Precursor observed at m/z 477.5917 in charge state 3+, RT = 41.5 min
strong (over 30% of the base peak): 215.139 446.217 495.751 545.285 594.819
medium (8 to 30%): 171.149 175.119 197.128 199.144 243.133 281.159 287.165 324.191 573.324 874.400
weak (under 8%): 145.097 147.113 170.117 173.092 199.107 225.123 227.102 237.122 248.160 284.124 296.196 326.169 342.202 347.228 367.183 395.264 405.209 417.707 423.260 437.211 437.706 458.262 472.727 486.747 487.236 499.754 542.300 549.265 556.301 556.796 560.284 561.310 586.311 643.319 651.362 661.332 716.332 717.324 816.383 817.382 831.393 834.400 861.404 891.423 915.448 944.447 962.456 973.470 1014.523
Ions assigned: 175.119 = y1; 405.209 = y3; 561.310 = y4; 281.159 = y4^2; 367.183 = y6^2; 834.400 = y7; 417.707 = y7^2; 891.423 = y8; 446.217 = y8^2; 495.751 = y9^2; 545.285 = y10^2; 594.819 = y11^2; 651.362 = y12^2; 243.133 = b2; 342.202 = b3; 716.332 = y6-NH3; 817.382 = y7-NH3; 874.400 = y8-NH3; 437.211 = y8-H2O^2; 437.706 = y8-NH3^2; 973.470 = y9-NH3; 486.747 = y9-H2O^2; 487.236 = y9-NH3^2; 586.311 = y11-NH3^2; 225.123 = b2-H2O; 324.191 = b3-H2O; 423.260 = b4-H2O; 215.139 = a2; 171.149 = VV-CO internal; 199.144 = VV internal
Putative peptide: EIVVVGTGDRTER
Assignment confidence: 0.99
Modifications: none | Mass error: +0.5 ppm | Cleavages seen: 10 of 12 | Protein: NADH dehydrogenase [ubiquinone] 1 alpha subcomplex assembly factor 3 (NDUFAF3, Q9BU61) | Species: Homo sapiens

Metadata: Sample from Homo sapiens. Sample conditions: strain: NB4; material: cells; medium: RPMI-1640; method: label-free nanoLC-MS/MS, Q Exactive, Top10 HCD. Dissociation method: HCD.